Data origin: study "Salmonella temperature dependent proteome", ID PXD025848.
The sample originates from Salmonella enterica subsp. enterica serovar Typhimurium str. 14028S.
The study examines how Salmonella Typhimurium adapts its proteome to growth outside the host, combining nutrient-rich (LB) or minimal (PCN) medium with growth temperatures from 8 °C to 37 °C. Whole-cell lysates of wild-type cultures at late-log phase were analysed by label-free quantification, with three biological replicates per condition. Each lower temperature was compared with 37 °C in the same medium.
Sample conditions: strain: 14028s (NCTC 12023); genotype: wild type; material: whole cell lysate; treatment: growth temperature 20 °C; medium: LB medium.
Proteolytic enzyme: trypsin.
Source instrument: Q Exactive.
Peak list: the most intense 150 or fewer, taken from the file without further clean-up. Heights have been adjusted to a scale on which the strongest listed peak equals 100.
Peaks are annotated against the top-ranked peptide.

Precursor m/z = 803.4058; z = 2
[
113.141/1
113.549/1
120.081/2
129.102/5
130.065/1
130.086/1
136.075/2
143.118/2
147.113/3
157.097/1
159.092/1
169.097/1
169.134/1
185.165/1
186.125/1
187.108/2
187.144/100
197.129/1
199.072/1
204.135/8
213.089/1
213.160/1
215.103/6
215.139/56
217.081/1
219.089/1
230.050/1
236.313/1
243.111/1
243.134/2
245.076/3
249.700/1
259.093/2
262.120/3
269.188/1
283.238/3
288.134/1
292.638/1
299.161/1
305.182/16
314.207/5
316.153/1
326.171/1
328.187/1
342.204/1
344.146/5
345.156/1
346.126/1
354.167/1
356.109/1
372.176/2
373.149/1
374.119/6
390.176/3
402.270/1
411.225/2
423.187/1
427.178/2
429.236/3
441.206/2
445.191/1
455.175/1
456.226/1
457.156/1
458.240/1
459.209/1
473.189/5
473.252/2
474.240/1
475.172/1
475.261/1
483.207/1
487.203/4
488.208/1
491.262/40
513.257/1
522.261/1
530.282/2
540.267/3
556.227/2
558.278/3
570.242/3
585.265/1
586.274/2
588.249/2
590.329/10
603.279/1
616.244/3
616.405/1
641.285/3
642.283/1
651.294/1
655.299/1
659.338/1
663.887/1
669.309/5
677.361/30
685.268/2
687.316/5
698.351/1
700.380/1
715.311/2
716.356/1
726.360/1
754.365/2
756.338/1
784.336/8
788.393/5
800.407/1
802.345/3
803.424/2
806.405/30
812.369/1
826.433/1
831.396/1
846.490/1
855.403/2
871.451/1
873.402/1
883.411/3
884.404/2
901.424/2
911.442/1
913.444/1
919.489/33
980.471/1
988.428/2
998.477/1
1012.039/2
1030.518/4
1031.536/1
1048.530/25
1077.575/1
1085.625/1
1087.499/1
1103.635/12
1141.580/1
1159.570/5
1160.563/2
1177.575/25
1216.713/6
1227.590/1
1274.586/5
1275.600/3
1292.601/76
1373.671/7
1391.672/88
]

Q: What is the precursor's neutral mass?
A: It is 1604.797 Da, since (m/z − 1.00728) × 2 gives that value.

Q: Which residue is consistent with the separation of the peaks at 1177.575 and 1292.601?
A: The step is 115.026; aspartate (D) has residue mass 115.027 and matches it.

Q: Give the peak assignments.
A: y1 +K = 147.113, y2 +G = 204.135, y3 +T = 305.182, y4 +W = 491.262, y5 +V = 590.329, y6 +S = 677.361, y7 +E = 806.405, y8 +L = 919.489, y9 +E = 1048.530, y10 +E = 1177.575, y11 +D = 1292.601, y12 +V = 1391.672, b2 +TI = 215.139, b3 +V = 314.207, b4 +D = 429.236, b5 +E = 558.278, b6 +E = 687.316, b7 +L = 800.407, y1-H2O = 129.102, y1-NH3 = 130.086, y2-H2O = 186.125, y2-NH3 = 187.108, y4-H2O = 473.252, y4-NH3 = 474.240, y7-H2O = 788.393, y9-H2O = 1030.518, y10-H2O = 1159.570, y11-H2O = 1274.586, y12-H2O = 1373.671, b2-H2O = 197.129, b4-H2O = 411.225, b5-H2O = 540.267, b6-H2O = 669.309, b8-H2O = 911.442, b9-H2O = 998.477, a2 = 187.144, a5 = 530.282, int. IV-CO = 185.165, int. ES-H2O = 199.072, int. IV = 213.160, int. VD = 215.103, int. ES = 217.081, int. EL = 243.134, int. DE = 245.076, int. EE = 259.093, int. WT = 288.134, int. ESV = 316.153, int. IVD = 328.187, int. VDE = 344.146, int. WTG = 345.156, int. EEL-H2O = 354.167, int. DEE-H2O = 356.109, int. EEL = 372.176, int. DEE = 374.119, int. ELES = 459.209, int. VDEE = 473.189, int. DEEL = 487.203, immonium W = 159.092, int. DEEL iso1 = 488.208, y10-H2O iso1 = 1160.563, y11-H2O iso1 = 1275.600

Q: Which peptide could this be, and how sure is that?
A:
#1 TIVDEELESVWTGK, 99%
Another precursor seems to contribute: FNQIGSLTETLAAIK, 2+, precursor 803.45. Ions: b2 = 262.120, b3 = 390.176, y4 = 402.270, y6 = 616.405, y8 = 846.490, y11 = 1103.635, y12 = 1216.713